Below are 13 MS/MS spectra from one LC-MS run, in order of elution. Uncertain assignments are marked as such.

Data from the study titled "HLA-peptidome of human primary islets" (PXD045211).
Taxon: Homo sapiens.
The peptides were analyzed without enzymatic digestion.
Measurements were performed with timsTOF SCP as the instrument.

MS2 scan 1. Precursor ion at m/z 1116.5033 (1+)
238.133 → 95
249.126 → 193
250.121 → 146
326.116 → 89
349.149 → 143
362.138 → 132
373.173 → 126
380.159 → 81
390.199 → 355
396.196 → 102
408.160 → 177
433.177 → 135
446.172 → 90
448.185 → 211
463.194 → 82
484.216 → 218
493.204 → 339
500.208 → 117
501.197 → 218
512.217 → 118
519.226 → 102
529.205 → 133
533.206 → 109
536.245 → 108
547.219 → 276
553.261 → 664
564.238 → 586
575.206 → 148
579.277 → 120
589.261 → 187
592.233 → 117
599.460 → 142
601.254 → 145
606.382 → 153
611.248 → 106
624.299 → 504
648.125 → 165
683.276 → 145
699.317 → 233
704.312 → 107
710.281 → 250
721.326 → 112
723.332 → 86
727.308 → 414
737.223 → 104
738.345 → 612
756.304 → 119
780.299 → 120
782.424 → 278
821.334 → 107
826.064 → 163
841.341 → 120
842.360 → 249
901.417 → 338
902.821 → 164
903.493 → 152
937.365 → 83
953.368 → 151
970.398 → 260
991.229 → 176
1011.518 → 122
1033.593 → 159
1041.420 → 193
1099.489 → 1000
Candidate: SQYNAYNEK
Confidence: 0.99
Could also be: n/a
Marked peaks:
1099.49,p-NH3
553.26,y4
738.35,y6
564.24,b5
624.30,y5
727.31,b6
390.20,y3
493.20,b4
901.42,y7
547.22,b5-NH3
970.40,b8
710.28,b6-NH3
699.32,a6
953.37,b8-NH3
349.15,internal YNA
841.34,b7
512.22,internal YNAY
721.33,y6-NH3
536.25,y4-NH3
463.19,internal NAYN

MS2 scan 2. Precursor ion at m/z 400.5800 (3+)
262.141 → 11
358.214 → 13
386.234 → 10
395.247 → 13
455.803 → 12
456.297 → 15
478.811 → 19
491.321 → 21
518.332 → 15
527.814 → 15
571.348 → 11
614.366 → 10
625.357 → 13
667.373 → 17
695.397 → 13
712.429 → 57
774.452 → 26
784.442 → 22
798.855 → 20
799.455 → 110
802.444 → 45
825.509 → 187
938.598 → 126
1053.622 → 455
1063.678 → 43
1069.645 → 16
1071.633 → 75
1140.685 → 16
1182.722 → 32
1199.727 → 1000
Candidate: RVRASAALLDK
Confidence: 0.90
Could also be: n/a
Marked peaks:
1199.73,p
1053.62,b10
825.51,b8
938.60,b9
712.43,b7
695.40,b7-NH3
262.14,y2

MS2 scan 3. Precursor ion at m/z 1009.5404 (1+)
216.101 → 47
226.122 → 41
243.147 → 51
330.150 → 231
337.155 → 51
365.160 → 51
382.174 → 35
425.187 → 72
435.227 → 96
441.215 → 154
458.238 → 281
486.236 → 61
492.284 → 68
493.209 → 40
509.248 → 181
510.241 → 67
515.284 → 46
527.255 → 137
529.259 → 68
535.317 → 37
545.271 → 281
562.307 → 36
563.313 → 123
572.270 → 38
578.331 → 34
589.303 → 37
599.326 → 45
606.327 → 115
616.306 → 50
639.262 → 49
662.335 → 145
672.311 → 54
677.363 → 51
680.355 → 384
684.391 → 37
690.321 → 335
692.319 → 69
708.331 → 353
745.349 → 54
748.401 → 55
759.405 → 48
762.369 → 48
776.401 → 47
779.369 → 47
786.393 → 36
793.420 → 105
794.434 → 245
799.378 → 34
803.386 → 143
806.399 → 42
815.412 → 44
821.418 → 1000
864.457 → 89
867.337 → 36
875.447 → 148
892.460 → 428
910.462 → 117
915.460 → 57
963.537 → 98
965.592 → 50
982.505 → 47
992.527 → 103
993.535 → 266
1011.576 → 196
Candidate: SQNKSYLAV
Confidence: 0.99
Could also be: n/a
Marked peaks:
821.42,b7
892.46,b8
708.33,b6
690.32,b6-H2O
458.24,b4
545.27,b5
794.43,y7
330.15,b3
441.22,b4-NH3
875.45,b8-NH3
527.26,b5-H2O
793.42,a7
992.53,p-NH3
435.23,internal SYLA
864.46,a8
492.28,internal KSYL
243.15,internal NK
216.10,b2

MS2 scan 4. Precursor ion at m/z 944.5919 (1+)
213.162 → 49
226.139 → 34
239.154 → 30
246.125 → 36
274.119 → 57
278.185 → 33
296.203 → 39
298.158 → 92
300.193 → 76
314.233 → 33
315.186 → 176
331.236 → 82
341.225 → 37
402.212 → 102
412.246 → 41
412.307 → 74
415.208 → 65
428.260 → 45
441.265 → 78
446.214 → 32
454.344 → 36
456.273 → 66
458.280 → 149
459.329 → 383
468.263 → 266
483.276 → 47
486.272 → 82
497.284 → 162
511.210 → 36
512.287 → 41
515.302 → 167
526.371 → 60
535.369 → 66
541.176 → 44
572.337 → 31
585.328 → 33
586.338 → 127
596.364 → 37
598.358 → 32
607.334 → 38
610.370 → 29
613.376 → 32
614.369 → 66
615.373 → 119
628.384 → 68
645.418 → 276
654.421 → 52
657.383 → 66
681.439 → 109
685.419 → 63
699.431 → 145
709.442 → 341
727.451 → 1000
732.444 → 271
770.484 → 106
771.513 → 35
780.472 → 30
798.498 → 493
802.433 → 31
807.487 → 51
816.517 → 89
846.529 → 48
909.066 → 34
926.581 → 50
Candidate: VLSWKLAK
Confidence: 0.99
Could also be: n/a
Marked peaks:
727.45,b6
798.50,b7
459.33,y4
709.44,b6-H2O
645.42,y5
732.44,y6
468.26,b4-H2O
315.19,internal WK
515.30,internal LSWK
458.28,a4
402.21,internal SWK
331.24,y3
486.27,b4
300.19,b3
628.38,y5-NH3
614.37,b5
274.12,internal SW
926.58,p-H2O
213.16,b2
596.36,b5-H2O
246.13,internal SW-CO
780.47,b7-H2O

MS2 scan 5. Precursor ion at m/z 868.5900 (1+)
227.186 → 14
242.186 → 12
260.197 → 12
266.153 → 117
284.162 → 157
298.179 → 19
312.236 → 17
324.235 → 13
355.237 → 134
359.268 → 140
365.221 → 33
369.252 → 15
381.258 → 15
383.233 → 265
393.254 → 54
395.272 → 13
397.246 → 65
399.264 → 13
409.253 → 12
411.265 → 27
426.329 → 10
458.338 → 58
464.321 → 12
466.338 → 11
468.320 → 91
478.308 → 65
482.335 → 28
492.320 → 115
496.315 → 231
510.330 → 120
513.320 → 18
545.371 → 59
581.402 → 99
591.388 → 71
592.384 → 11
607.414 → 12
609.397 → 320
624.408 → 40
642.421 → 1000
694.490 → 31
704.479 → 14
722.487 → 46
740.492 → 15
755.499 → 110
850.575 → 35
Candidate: LLPSVVLK
Confidence: 0.99
Could also be: n/a
Marked peaks:
642.42,y6
609.40,b6
383.23,internal PSVV
496.32,internal PSVVL
284.16,internal PSV
359.27,y3
510.33,b5
266.15,internal PSV-H2O
492.32,b5-H2O
755.50,y7
581.40,a6
591.39,b6-H2O
397.25,internal LPSV
545.37,y5
458.34,y4
393.25,b4-H2O
722.49,b7
624.41,y6-H2O
850.58,p-H2O
694.49,a7
482.34,a5
411.27,b4
298.18,internal LPS
312.24,internal VVL
704.48,b7-H2O
399.26,internal SVVL
324.24,b3
260.20,y2
242.19,y2-H2O
592.38,b6-H2O isotope

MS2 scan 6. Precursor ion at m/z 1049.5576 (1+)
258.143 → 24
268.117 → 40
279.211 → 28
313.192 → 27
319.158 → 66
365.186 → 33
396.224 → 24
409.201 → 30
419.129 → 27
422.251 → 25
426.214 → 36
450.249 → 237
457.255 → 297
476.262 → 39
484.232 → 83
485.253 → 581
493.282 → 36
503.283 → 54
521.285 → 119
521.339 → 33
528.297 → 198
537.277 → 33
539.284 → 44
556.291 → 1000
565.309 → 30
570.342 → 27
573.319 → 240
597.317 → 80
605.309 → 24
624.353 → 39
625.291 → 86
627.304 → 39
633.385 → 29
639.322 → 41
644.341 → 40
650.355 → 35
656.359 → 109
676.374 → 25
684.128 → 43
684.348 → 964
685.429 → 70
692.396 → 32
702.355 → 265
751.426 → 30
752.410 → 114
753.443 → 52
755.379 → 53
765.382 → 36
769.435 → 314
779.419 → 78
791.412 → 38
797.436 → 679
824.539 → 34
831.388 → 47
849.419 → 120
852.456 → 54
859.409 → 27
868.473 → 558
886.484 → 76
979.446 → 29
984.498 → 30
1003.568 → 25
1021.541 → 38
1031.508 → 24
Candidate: SLFHAQLAY
Confidence: 0.99
Could also be: n/a
Marked peaks:
556.29,b5
684.35,b6
797.44,b7
485.25,b4
868.47,b8
769.44,a7
457.26,a4
702.36,y6
450.25,internal HAQL
528.30,a5
849.42,y7
656.36,a6
484.23,internal FHAQ
779.42,b7-H2O
565.31,y5
313.19,internal AQL

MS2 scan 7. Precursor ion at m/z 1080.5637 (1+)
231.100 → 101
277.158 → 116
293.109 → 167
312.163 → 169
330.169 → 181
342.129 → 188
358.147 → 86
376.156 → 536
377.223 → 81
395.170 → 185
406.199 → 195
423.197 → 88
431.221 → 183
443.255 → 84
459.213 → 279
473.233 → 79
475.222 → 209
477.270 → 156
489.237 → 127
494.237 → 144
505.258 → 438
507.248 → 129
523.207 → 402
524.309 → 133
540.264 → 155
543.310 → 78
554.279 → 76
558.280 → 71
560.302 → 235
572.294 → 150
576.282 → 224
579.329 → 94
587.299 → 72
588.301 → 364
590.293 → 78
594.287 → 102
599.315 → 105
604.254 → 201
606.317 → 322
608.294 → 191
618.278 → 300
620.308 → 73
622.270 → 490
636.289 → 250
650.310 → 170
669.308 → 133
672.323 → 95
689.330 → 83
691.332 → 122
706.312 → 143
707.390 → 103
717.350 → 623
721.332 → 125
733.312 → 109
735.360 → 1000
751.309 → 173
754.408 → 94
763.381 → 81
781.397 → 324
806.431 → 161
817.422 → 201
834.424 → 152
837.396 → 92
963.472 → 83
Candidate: VLYETEVEV
Confidence: 0.99
Could also be: n/a
Marked peaks:
735.36,b6
717.35,b6-H2O
505.26,b4
523.21,internal YETE
588.30,b5-H2O
606.32,b5
459.21,internal ETEV
576.28,y5
475.22,y4
406.20,internal LYE
330.17,internal TEV
806.43,a7
477.27,a4
834.42,b7
507.25,internal LYET
963.47,b8
558.28,y5-H2O

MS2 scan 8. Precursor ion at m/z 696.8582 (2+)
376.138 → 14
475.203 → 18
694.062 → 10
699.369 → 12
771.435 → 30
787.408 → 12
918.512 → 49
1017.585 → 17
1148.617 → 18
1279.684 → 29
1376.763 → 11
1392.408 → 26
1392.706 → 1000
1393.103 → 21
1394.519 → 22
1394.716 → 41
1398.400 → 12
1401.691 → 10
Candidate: [Acetyl]-AMMVFPREEKL
Confidence: 0.90
Could also be: n/a
Marked peaks:
1392.71,p
918.51,y7
771.44,y6
1279.68,y10
475.20,b4
1148.62,y9
1017.59,y8
376.14,b3

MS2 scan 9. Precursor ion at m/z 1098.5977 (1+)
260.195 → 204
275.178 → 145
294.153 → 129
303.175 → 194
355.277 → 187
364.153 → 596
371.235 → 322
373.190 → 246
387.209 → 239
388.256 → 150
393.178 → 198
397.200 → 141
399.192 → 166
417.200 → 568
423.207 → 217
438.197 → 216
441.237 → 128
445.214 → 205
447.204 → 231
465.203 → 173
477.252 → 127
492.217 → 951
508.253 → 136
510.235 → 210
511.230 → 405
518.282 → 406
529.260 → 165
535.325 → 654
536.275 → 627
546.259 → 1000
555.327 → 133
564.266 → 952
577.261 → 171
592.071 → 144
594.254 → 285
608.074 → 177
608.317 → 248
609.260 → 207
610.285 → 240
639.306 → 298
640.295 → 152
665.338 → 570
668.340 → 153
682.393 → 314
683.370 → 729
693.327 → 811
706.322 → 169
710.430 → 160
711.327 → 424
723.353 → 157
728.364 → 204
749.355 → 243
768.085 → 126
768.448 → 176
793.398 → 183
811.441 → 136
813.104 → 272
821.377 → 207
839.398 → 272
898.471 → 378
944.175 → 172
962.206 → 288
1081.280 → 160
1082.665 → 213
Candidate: TVTDFFQKL
Confidence: 0.99
Could also be: n/a
Marked peaks:
546.26,b5-H2O
564.27,b5
693.33,b6-H2O
535.33,y4
536.28,a5
364.15,internal TDF
417.20,b4
711.33,b6
898.47,y7
682.39,y5
839.40,b7
423.21,internal FFQ
821.38,b7-H2O
260.20,y2
399.19,b4-H2O
388.26,y3

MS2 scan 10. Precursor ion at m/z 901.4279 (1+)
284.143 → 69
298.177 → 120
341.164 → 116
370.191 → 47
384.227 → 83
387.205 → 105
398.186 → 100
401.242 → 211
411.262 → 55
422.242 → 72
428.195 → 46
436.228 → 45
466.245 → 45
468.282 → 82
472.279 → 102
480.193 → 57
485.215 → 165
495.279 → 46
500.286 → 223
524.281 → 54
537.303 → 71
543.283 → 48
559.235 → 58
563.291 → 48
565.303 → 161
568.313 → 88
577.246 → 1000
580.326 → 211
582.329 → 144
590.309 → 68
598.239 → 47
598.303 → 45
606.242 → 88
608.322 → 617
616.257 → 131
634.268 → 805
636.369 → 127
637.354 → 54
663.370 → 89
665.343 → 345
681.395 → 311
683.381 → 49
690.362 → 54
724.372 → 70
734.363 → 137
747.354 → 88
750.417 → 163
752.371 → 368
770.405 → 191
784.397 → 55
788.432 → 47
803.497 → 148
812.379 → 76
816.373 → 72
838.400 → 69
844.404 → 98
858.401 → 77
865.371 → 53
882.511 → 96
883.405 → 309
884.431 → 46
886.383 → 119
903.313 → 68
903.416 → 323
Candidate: GPLGPWGSM
Confidence: 0.99
Could also be: n/a
Marked peaks:
577.25,y5
634.27,y6
608.32,b6
752.37,b8
665.34,b7
580.33,a6
734.36,b8-H2O
616.26,y6-H2O
341.16,internal GPW
398.19,internal GPWG
844.40,y8
747.35,y7
422.24,b5
724.37,a8
284.14,internal PW
590.31,b6-H2O
559.24,y5-H2O
480.19,y4
637.35,a7
428.20,internal PWGS

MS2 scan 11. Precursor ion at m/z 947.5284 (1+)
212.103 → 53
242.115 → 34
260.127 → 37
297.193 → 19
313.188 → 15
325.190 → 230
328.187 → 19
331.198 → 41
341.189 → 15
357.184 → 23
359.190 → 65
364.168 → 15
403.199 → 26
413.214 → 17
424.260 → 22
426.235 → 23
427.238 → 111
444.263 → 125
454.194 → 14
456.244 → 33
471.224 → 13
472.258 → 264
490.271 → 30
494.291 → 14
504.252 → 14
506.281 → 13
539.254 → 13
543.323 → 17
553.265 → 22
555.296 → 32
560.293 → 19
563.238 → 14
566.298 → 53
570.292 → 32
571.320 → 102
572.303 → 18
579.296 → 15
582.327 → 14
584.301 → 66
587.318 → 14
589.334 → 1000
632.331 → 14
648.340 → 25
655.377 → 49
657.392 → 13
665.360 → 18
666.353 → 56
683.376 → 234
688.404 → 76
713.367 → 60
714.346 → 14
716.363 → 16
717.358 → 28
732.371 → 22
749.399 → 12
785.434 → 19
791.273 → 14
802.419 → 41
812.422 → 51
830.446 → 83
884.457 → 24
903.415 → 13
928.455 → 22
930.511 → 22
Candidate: TSAVPNLFV
Confidence: 0.99
Could also be: n/a
Marked peaks:
589.33,y5
472.26,internal PNLF
683.38,b7
325.19,internal PNL
830.45,b8
688.40,y6
359.19,b4
666.35,b7-NH3
212.10,internal PN
812.42,b8-H2O
655.38,a7
331.20,a4
260.13,b3
456.24,b5
570.29,b6
424.26,internal VPNL
553.27,b6-NH3
930.51,p-NH3
572.30,y5-NH3
665.36,b7-H2O
341.19,b4-H2O

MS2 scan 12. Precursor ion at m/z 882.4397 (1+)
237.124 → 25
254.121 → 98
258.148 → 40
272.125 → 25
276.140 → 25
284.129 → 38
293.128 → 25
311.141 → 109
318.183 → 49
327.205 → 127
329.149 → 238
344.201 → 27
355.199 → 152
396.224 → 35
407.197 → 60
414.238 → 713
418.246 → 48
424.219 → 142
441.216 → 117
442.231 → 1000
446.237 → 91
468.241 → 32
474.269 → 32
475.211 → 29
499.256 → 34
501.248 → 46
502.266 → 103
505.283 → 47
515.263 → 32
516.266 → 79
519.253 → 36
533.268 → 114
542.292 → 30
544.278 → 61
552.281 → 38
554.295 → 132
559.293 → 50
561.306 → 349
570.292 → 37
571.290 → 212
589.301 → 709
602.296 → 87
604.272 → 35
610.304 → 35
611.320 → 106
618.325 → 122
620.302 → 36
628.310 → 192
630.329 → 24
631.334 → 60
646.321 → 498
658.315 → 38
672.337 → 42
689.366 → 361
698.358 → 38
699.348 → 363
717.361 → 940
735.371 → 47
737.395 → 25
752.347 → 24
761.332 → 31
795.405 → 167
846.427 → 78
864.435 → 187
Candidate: SPSGIFGAF
Confidence: 0.80
Could also be: SSPGLFGAF [0.15]
The fragments do not clearly separate these candidates.
Marked peaks (top candidate):
442.23,b5
717.36,b8
414.24,a5
589.30,b6
646.32,b7
699.35,b8-H2O
689.37,a8
561.31,a6
329.15,b4
571.29,b6-H2O
628.31,b7-H2O
864.44,p-H2O
795.41,y8
355.20,internal PSGI
424.22,b5-H2O
554.30,y5
618.33,a7
441.22,y4
611.32,y6
502.27,internal PSGIF
559.29,internal PSGIFG
318.18,internal GIF
258.15,internal SGI
698.36,y7
272.13,b3
237.12,y2
276.14,y3-H2O

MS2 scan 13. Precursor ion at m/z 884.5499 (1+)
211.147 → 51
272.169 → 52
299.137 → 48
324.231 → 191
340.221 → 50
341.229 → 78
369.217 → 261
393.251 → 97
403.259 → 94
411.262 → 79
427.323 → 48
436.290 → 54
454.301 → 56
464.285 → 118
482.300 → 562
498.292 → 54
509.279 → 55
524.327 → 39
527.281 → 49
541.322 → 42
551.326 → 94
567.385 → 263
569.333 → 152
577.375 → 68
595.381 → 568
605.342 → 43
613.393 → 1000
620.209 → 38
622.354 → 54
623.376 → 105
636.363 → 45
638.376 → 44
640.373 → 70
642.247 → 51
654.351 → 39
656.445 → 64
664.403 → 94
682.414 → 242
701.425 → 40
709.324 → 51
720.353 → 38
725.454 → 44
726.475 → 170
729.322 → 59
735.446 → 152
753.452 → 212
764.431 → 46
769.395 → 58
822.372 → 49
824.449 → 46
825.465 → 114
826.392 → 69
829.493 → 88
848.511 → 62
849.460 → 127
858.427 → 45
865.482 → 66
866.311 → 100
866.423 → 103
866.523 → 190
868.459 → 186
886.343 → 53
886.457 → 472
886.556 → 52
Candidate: SALPLLSAL
Confidence: 0.85
Could also be: PLLSASIAL [0.15]
The fragments do not clearly separate these candidates.
Marked peaks (top candidate):
613.39,y6
595.38,b6
482.30,b5
567.39,a6
369.22,b4
682.41,b7
753.45,b8
324.23,internal LPL
866.52,p-H2O
726.48,y7
735.45,b8-H2O
464.29,b5-H2O
403.26,y4
664.40,b7-H2O
411.26,internal PLLS
577.38,b6-H2O
454.30,a5
211.15,internal LP
725.45,a8